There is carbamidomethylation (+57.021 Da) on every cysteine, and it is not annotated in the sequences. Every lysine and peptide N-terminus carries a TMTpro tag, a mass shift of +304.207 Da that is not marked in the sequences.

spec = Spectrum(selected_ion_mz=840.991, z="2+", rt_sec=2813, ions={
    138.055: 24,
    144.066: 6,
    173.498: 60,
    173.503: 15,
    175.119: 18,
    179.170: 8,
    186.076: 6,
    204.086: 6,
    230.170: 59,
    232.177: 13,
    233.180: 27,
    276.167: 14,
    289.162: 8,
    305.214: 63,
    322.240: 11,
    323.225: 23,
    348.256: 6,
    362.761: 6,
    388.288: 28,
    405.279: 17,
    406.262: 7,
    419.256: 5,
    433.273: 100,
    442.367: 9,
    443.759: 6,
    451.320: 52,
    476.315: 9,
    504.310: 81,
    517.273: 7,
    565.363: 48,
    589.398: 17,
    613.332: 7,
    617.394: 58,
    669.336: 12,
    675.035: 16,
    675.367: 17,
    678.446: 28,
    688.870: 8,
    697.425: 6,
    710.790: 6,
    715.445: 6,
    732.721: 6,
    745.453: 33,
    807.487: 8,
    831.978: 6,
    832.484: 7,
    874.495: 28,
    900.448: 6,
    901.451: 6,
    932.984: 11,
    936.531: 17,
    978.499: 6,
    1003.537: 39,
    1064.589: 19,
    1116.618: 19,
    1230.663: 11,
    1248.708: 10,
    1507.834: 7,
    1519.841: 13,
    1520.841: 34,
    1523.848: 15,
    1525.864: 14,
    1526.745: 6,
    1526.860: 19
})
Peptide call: QAIQEELNK
How sure: confident
PTMs: only the fixed ones
Calculated mass: 1679.9703 Da
From protein: Serine/threonine-protein kinase MRCK alpha (Cdc42bpa, O54874)
Protein's organism: Rattus norvegicus
Neutral mass: 1679.967 Da
Order not fixed by the main ion series: none
Peak labels:
305.214 cleaved tag
405.279 a1
433.273 b1
451.320 y1
476.315 a2
504.310 b2
565.363 y2
589.398 a3
617.394 b3
678.446 y3
745.453 b4
807.487 y4
832.484 prec-NH3(2+)
874.495 b5
936.531 y5
1003.537 b6
1064.589 y6
1116.618 b7
1230.663 b8
1248.708 y8

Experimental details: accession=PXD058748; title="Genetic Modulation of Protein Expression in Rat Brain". The sample is from Rattus norvegicus. Proteolysis was carried out with trypsin. Fragmentation: HCD; instrument: Orbitrap Fusion.